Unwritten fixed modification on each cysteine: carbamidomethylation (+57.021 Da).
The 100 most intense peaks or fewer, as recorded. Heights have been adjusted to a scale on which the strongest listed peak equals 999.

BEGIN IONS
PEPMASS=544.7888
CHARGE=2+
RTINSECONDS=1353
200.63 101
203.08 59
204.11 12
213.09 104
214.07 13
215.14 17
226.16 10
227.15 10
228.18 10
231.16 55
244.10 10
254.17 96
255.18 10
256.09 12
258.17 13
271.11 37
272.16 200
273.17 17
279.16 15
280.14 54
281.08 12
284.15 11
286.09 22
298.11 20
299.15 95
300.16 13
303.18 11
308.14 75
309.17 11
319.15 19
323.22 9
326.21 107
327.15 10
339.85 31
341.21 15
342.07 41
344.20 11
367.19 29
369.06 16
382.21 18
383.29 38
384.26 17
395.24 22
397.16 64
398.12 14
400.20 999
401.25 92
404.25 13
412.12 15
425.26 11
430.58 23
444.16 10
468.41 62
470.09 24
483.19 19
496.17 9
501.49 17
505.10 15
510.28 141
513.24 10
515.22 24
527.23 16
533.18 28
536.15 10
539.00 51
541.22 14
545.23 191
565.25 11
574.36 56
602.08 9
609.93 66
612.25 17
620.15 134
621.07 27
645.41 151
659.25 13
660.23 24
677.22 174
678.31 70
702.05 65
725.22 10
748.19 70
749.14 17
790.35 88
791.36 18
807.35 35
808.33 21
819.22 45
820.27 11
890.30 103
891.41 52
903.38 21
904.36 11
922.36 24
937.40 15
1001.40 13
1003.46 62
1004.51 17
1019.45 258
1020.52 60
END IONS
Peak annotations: y5 = 533.18, y6 +S = 620.15, y7 +G = 677.22, y8 +L = 790.35, y9 +L = 903.38, b3 +ANL = 299.15, y5-H2O = 515.22, y7-NH3 = 660.23, b4-NH3 = 395.24, a3 = 271.11, y6 isotope = 621.07, y7 isotope = 678.31, y8 isotope = 791.36, y9 isotope = 904.36
Peptide candidates:
  ANLLGSGNQSK (probable, 90%)
Mods: none | Theoretical neutral mass: 1087.5622 Da | Mass error: +0.8 ppm | Bond coverage: 5 of 10 | Protein match: Polyketide synthase PksR (pksR, O31784) | Residues: 742-752 | Taxon: Bacillus subtilis | Precursor neutral mass: 1087.563 Da | Residues the ladder does not order: A1-N2, G7-K11

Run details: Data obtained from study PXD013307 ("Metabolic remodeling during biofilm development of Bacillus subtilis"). Source species: Bacillus subtilis subsp. subtilis NCIB 3610 = ATCC 6051 = DSM 10. Sample details: strain: NCIB 3610; material: pellicle biofilm cells; time: 28 h. Proteins were cut into peptides with trypsin. Note that fragmentation was by HCD. Low-resolution MS/MS; allow 0.5 m/z on fragment masses.